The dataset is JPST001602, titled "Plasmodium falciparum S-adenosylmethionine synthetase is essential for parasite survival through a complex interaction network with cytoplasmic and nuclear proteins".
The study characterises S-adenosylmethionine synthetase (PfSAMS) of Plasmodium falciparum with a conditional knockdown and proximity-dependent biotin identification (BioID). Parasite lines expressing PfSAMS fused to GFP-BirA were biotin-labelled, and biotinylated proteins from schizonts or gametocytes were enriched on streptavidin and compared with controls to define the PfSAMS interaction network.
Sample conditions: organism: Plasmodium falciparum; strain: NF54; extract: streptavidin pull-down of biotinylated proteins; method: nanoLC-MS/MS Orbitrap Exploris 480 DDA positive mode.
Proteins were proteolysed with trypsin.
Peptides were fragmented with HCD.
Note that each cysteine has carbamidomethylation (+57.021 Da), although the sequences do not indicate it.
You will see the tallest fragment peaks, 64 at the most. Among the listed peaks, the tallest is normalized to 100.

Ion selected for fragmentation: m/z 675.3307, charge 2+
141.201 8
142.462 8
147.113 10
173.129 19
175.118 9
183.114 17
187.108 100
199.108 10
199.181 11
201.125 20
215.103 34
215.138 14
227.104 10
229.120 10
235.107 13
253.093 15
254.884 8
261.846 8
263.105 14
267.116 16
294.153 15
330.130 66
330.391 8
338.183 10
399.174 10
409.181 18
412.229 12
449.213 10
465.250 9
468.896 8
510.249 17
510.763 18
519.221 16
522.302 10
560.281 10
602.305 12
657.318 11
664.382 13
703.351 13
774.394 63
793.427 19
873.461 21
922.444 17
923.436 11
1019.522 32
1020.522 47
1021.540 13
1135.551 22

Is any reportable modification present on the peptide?
Negative.

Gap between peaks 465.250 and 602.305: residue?
gap=137.055; residue=histidine (H); residue mass=137.059

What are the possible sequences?
1) DVDFVATHNFGK [0.99]

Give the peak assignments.
187.108 [a2]; 330.130 [b3]; 774.394 [y7]; 1020.522 [y9]; 215.103 [b2]; 1135.551 [y10]; 873.461 [y8]; 510.763 [y9++]; 263.105 [int DF]; 703.351 [y6]; 235.107 [int DF-CO]; 602.305 [y5]; 147.113 [y1]; 465.250 [y4]

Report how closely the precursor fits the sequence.
Since the calculated m/z is 675.3279, the error works out to +4.2 ppm.